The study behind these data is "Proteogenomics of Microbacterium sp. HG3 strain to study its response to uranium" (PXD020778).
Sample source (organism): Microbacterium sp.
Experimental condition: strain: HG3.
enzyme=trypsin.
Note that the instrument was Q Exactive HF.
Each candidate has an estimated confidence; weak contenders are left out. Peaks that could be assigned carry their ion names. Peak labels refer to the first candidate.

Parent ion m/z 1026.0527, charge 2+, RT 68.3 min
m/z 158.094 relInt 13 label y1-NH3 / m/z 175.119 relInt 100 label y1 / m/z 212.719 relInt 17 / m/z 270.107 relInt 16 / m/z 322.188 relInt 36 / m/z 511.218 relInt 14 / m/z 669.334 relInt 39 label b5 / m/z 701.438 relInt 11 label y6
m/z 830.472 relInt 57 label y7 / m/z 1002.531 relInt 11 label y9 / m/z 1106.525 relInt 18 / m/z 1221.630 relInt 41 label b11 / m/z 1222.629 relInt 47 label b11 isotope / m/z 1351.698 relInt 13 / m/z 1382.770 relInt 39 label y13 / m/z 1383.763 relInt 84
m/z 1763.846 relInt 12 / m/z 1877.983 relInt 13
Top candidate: FTYTRPIVAGDELTAQLR
Chance of being right: 0.90
PTMs: none
Precursor error: +3.0 ppm
Explained intensity: 62%
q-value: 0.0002
Source protein: UPF0336 protein PWF71_13570 (PWF71_13570, A0AAJ5SML1)
Neutral mass: 2050.091 Da
Order not shown by the fragments: F1-R5, P6-A9, G10-D11, L13-L17